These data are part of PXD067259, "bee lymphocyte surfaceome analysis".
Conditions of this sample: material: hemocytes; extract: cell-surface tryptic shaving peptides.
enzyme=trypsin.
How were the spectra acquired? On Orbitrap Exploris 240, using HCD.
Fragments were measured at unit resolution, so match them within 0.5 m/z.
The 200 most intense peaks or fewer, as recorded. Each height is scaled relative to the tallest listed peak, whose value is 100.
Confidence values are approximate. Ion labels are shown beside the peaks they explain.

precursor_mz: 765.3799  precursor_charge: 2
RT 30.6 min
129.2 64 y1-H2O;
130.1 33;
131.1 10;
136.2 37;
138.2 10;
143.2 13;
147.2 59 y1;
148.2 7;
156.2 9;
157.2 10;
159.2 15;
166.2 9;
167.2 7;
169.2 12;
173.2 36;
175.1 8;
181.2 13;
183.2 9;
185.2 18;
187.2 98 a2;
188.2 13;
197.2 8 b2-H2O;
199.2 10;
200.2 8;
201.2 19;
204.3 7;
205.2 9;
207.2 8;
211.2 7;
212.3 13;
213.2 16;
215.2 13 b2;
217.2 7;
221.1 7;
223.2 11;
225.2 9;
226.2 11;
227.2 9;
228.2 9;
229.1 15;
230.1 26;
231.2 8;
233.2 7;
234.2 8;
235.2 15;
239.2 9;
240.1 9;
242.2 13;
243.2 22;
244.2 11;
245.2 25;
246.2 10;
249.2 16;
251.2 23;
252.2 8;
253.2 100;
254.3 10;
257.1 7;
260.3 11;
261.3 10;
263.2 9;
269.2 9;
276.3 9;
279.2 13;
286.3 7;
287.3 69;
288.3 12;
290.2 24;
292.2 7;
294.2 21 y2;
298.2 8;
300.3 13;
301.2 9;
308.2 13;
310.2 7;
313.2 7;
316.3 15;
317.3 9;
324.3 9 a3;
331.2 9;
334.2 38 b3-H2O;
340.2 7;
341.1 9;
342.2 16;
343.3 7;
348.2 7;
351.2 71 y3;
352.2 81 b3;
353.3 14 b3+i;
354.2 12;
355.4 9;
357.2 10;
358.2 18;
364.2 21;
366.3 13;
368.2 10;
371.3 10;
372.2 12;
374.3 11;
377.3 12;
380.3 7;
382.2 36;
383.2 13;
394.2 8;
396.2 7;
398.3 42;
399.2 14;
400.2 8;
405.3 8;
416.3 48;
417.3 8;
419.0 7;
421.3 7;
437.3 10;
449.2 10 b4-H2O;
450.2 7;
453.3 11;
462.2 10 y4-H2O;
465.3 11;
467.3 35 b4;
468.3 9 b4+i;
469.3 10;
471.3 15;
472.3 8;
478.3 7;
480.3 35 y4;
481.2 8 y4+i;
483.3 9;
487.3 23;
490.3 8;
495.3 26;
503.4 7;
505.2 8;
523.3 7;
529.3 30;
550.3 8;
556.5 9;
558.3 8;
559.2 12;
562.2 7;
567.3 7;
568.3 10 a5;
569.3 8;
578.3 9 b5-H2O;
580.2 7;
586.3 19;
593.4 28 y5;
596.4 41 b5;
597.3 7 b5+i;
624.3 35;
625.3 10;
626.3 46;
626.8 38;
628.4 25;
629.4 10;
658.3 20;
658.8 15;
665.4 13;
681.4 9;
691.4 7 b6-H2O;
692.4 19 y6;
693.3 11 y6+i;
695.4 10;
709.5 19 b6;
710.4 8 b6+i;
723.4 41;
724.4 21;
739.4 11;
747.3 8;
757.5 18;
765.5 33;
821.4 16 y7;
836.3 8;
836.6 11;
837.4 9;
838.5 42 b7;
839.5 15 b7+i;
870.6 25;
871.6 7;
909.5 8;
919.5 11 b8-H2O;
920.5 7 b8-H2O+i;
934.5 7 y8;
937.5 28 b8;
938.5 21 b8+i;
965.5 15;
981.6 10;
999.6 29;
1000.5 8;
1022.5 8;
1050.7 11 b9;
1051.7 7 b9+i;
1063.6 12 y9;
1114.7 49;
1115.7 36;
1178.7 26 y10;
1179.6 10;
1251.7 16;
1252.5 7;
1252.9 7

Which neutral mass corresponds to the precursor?
1528.745 Da; that is (m/z − 1.00728) times 2.

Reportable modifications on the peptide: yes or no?
Yes, namely oxidation on M12.

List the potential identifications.
TLHDELEVIEGM[Oxidation]K, probability 99%